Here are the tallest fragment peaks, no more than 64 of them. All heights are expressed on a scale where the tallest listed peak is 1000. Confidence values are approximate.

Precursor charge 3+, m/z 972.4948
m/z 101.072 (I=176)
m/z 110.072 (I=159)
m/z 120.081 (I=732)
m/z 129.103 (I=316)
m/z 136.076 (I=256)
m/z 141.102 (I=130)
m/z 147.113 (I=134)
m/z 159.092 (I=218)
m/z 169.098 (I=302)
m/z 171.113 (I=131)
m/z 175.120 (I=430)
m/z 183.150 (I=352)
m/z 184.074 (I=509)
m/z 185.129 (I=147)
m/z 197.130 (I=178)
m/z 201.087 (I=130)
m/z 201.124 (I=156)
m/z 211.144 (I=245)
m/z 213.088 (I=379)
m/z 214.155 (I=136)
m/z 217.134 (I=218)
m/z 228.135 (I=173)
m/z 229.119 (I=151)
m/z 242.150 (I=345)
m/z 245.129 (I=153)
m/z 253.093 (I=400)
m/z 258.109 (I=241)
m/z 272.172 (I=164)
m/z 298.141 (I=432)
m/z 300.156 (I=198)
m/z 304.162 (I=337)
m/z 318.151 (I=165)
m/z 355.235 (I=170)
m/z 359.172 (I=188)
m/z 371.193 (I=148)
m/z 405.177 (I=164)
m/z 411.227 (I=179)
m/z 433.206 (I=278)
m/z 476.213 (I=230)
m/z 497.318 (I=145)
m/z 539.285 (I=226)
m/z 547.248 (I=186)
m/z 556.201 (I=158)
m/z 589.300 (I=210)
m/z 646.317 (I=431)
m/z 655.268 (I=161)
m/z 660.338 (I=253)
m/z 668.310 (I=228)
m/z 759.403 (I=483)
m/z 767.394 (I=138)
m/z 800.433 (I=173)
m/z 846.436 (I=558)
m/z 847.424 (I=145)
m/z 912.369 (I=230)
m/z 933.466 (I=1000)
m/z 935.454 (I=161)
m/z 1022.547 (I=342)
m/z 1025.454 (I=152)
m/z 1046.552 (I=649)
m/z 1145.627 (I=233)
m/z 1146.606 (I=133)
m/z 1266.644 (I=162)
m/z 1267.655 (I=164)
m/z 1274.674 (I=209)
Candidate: LADFAAAVSAGEPAELQEVLSSLNVEER, 98%
Elemental formula: C126H203N33O46; Monoisotopic mass: 2914.4560 Da; Explained intensity: 49%; Backbone bonds with an ion: 14 of 27; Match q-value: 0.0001; Neutral mass: 2914.463 Da; Residues whose order the peaks leave open: L1-A2, F4-A6, A10-Q17, S21-L23, N24-V25
Ion assignments:
933.466 y8
120.081 imm. F
1046.552 y9
846.436 b9
759.403 b8
298.141 internal-EPA
646.317 y5
175.120 y1
242.150 internal-AAV
304.162 y2
433.206 y3
660.338 b7
258.109 internal-AGE
1145.627 y10
539.285 internal-PAELQ
589.300 b6
1274.674 y11
300.156 b3
411.227 internal-PAEL
101.072 imm. Q
405.177 internal-ADFA
371.193 internal-ELQ
185.129 b2

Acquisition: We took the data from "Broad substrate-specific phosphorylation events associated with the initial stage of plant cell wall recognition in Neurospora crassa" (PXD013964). Sample: Neurospora crassa. Conditions of this sample: strain: FGSC 2489; genotype: wild type; medium: Vogel's salts, pre-grown on 2% sucrose; treatment: D-xylose; dose: 2 mM; time: 2 minute. The peptides come from proteins digested with trypsin. Source instrument: Q Exactive.